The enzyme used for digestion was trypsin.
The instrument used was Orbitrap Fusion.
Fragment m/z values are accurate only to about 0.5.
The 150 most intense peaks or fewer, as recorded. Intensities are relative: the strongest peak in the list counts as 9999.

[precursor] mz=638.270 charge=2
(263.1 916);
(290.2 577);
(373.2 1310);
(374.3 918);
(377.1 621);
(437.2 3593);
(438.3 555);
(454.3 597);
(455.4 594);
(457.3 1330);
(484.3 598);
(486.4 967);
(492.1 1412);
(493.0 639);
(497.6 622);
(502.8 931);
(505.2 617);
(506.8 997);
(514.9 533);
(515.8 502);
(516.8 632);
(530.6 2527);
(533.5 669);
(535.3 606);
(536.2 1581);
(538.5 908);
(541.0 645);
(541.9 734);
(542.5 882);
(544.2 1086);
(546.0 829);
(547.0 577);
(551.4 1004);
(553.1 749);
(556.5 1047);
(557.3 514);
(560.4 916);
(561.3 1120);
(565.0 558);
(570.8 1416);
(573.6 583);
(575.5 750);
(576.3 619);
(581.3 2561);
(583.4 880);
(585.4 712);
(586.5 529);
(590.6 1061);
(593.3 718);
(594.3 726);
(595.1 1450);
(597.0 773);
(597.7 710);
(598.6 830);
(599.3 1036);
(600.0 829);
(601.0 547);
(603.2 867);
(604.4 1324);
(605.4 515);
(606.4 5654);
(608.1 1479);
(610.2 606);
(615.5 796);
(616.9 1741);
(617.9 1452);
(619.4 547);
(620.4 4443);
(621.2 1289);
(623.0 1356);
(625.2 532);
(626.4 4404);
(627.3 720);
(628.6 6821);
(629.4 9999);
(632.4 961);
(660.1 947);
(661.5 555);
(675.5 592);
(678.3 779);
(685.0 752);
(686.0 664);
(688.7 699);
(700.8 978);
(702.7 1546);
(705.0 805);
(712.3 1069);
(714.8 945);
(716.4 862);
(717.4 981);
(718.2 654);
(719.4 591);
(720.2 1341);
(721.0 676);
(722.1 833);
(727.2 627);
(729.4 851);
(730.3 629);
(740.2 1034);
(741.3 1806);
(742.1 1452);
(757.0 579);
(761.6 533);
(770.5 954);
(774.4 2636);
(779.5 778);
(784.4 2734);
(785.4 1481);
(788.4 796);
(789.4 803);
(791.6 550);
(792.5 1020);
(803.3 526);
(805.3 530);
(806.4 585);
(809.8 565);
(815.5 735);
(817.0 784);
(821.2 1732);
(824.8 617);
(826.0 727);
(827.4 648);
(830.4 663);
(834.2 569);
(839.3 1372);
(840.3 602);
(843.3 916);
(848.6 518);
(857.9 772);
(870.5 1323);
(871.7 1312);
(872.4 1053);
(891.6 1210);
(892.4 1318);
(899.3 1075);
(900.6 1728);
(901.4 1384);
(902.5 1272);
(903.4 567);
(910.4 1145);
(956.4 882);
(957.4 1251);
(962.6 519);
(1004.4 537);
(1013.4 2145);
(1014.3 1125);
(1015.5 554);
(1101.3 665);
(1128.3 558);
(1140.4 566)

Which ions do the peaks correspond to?
263.1 [b2+], 290.2 [y2+], 377.1 [b4+], 437.2 [y3+], 438.3 [y3+ 13C], 492.1 [b5+], 536.2 [y4+], 629.4 [parent-H2O++], 740.2 [b7+], 784.4 [y6+], 785.4 [y6+ 13C], 839.3 [b8+], 840.3 [b8+ 13C], 899.3 [y7+], 956.4 [y8+], 1013.4 [y9+], 1014.3 [y9+ 13C], 1101.3 [b10+]

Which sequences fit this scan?
M[+15.9949]DGGDFTVFDR
Certainty: 99%
Other possibilities: n/a

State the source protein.
Inositol-1-monophosphatase (KP509_29G080800, A0A8T2RB10), residues 302 to 312.

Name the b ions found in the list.
b2, b4, b5, b7, b8 and b10.